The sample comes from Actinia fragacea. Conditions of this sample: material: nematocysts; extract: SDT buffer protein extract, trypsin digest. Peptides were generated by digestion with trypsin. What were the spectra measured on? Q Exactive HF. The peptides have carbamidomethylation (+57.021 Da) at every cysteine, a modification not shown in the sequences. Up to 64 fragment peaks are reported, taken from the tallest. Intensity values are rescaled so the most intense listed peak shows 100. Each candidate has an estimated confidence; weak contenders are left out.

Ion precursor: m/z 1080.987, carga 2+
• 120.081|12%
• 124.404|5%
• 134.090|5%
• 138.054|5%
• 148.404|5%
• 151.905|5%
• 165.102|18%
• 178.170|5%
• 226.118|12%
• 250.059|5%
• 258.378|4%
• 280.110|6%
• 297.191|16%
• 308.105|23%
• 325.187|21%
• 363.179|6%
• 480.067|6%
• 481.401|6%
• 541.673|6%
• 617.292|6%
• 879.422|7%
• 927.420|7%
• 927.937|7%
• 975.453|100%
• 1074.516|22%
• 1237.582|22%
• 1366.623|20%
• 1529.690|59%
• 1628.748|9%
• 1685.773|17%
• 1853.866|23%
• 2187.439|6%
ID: FCPAGVYEYVPLESGEGMR (confident, 99%)
Explained intensity: 75% | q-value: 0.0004 | Precursor neutral mass: 2159.959 Da | Order taken from the database: F1-C2, P3-A4, P11-E16, G17-R19
Peak annotations:
363.179 → y(3) +GMR
975.453 → y(9)
1074.516 → y(10) +V
1237.582 → y(11) +Y
1366.623 → y(12) +E
1529.690 → y(13) +Y
1628.748 → y(14) +V
1685.773 → y(15) +G
1853.866 → y(17) +PA
308.105 → b(2) +FC
280.110 → a(2)
226.118 → PAG internal
325.187 → PAGV internal
617.292 → PAGVYE internal
120.081 → Imm-F